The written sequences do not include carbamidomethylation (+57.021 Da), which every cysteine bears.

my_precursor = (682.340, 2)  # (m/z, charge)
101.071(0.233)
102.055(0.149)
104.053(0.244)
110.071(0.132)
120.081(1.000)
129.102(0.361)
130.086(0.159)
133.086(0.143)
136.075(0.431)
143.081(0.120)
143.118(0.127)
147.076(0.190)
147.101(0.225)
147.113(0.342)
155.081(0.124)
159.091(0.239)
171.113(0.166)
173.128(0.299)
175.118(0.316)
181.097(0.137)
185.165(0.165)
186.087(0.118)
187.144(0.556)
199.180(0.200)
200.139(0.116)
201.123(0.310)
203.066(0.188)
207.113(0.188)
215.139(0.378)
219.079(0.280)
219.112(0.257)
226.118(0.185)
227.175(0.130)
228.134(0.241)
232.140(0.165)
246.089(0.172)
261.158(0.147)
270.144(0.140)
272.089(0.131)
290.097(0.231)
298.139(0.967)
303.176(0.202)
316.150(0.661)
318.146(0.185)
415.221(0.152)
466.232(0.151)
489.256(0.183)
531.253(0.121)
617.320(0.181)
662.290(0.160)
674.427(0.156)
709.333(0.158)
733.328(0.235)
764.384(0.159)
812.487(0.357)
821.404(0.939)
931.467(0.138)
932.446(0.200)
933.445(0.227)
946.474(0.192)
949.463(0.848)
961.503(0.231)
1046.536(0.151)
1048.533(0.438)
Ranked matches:
1) DSIVQGFQWGAR, 99%
Chemical formula: C61H90N18O18
Intensity explained: 42%
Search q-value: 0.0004
Observed mass: 1362.665 Da
Fragment ions: 101.071 [imm. Q], 120.081 [imm. F], 159.091 [imm. W], 175.118 [y(1)], 203.066 [b(2)], 298.139 [b(3)-H2O], 303.176 [y(3)], 316.150 [b(3)], 415.221 [b(4)], 489.256 [y(4)], 617.320 [y(5)], 764.384 [y(6)], 821.404 [y(7)], 932.446 [y(8)-NH3], 933.445 [y(8)-NH3+i], 949.463 [y(8)], 1048.533 [y(9)]

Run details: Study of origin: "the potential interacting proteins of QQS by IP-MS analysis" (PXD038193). Sample source (organism): Arabidopsis thaliana. Sample conditions: material: anthers; time: flower stage 12-15; genotype: QQS overexpression (35S:QQS-GFP); extract: anti-GFP immunoprecipitation. The enzyme used for digestion was trypsin. Instrument: LTQ, HCD.